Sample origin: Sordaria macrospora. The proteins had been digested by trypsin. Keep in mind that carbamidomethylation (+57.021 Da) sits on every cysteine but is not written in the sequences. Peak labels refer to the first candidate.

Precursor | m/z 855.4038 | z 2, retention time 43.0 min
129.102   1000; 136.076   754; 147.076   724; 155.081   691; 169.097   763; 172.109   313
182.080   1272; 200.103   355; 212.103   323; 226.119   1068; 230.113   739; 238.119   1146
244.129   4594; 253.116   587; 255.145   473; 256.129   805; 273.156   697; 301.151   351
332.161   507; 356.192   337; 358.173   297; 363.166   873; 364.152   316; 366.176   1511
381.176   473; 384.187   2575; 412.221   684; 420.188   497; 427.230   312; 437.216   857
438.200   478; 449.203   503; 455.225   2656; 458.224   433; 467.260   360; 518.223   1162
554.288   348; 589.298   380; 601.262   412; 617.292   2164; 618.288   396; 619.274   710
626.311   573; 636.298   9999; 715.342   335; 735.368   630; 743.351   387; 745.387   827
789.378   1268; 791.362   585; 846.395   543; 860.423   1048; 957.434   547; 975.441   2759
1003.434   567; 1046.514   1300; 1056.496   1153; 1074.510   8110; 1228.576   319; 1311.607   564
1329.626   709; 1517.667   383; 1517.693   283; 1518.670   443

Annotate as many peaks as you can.
182.080 y1, 253.116 y2, 381.176 y3, 636.298 y6, 735.368 y7, 458.224 b4, 626.311 b6, 789.378 b7, 846.395 b8, 975.441 b9, 1074.510 b10, 1228.576 b12, 1329.626 b13, 363.166 y3-H2O, 364.152 y3-NH3, 618.288 y6-H2O, 619.274 y6-NH3, 957.434 b9-H2O, 1056.496 b10-H2O, 1311.607 b13-H2O, 1046.514 a10, 155.081 internal PG, 169.097 internal PA, 172.109 internal QA-CO, 200.103 internal QA, 212.103 internal TQ-H2O, 230.113 internal TQ, 238.119 internal PGT-H2O, 244.129 internal DK, 256.129 internal PGT, 301.151 internal TQA, 332.161 internal PAY, 358.173 internal GTQA, 384.187 internal PGTQ, 412.221 internal DKPA, 449.203 internal YGEV, 455.225 internal PGTQA, 518.223 internal PAYGE, 617.292 internal PAYGEV, 136.076 immonium Y

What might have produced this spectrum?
{"VDDKPAYGEVPGTQAY": "99%"}

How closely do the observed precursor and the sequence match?
The theoretical m/z is 855.4045, which gives an error of -0.8 ppm.

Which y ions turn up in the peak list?
y1, y2, y3, y6 and y7.

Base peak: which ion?
The m/z 636.298 peak is y6, meaning the last 6 residues (PGTQAY), charge 1+.